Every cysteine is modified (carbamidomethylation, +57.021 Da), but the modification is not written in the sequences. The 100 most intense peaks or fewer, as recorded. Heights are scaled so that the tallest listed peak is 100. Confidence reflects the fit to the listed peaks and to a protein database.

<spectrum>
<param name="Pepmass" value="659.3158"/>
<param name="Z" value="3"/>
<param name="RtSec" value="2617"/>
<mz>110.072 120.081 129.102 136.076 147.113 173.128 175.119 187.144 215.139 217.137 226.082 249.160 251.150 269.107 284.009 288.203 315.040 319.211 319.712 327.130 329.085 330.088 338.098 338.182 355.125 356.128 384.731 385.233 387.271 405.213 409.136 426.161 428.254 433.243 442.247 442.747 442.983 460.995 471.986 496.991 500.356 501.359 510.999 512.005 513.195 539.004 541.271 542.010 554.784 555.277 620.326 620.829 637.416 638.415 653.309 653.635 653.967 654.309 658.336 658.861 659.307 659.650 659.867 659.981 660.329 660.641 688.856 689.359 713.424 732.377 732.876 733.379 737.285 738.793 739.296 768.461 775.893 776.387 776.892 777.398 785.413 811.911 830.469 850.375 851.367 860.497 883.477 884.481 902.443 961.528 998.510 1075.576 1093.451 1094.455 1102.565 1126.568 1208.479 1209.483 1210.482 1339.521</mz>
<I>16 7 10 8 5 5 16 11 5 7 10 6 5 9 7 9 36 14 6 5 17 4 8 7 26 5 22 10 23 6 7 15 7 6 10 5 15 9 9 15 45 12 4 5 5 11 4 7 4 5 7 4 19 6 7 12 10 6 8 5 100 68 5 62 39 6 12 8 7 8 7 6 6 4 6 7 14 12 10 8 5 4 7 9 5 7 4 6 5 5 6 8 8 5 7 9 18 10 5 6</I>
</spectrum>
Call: (pyro)-QNEASSHIQDDMHLVIR, 0.99
Chemical formula: C82H130N26O29S | Theoretical neutral mass: 1974.9218 Da | Cleavages seen: 15 of 16 | Protein's organism: Homo sapiens | Order not shown by the fragments: Q1-N2
Annotated peaks: 175.119 = y1; 288.203 = y2; 387.271 = y3; 500.356 = y4; 637.416 = y5; 319.211 = y5²⁺; 768.461 = y6; 384.731 = y6²⁺; 883.477 = y7; 442.247 = y7²⁺; 998.510 = y8; 1126.568 = y9; 620.326 = y10²⁺; 688.856 = y11²⁺; 732.377 = y12²⁺; 775.893 = y13²⁺; 226.082 = b2; 355.125 = b3; 426.161 = b4; 513.195 = b5; 737.285 = b7; 850.375 = b8; 1093.451 = b10; 1208.479 = b11; 1339.521 = b12; 738.793 = b13²⁺; 433.243 = y7-H2O²⁺; 554.784 = y9-H2O²⁺; 555.277 = y9-NH3²⁺; 338.098 = b3-NH3; 409.136 = b4-NH3; 327.130 = a3; 653.309 = precursor-H2O³⁺; 653.635 = precursor-NH3³⁺; 251.150 = int(HI); 269.107 = int(MH); 338.182 = int(SHI); 110.072 = H immonium; 319.712 = y5²⁺ isotope; 356.128 = b3 isotope; 385.233 = y6²⁺ isotope; 442.747 = y7²⁺ isotope; 501.359 = y4 isotope; 620.829 = y10²⁺ isotope; 638.415 = y5 isotope; 653.967 = precursor-NH3³⁺ isotope; 689.359 = y11²⁺ isotope; 732.876 = y12²⁺ isotope; 733.379 = y12²⁺ 2nd isotope; 739.296 = b13²⁺ isotope; 1094.455 = b10 isotope; 1209.483 = b11 isotope; 1210.482 = b11 2nd isotope

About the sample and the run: The material is from Homo sapiens. The enzyme used for digestion was trypsin. Tandem mass spectra were obtained by HCD.